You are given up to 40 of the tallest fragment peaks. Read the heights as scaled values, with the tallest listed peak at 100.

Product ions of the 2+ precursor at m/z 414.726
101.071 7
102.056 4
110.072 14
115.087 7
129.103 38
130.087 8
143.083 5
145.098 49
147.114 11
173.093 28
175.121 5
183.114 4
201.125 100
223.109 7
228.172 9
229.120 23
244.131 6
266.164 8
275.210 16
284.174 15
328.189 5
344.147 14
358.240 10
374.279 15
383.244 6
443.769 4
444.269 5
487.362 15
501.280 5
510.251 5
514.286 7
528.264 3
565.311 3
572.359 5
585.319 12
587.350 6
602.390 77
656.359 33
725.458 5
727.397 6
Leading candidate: TAAAMVHK
Match probability: 0.99
PTMs: none
Molecular formula: C35H61N11O10S
Calculated mass: 827.4324 Da
Taxon: Acididesulfobacillus acetoxydans
Measured neutral mass: 827.437 Da
Cleavage: one end was not made by the enzyme
Peak assignments: a(2) = 145.098, y(1)-H2O = 129.103, y(6) = 656.359, b(2) = 173.093, y(2) = 284.174, immonium H = 110.072, y(5) = 585.319, y(1) = 147.114, y(1)-NH3 = 130.087, y(2)-H2O = 266.164, y(4) = 514.286, b(3) = 244.131, y(3) = 383.244, y(7) = 727.397

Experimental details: The sample derives from Acididesulfobacillus acetoxydans. Experimental condition: strain: DSM 29876; material: cells; medium: anoxic basal medium with glycerol and yeast extract; time: mid-exponential phase; treatment: nitrate as electron acceptor (20 mM nitrate). The digesting enzyme was trypsin. Peptides were fragmented with HCD and the spectra were recorded on Orbitrap Exploris 480.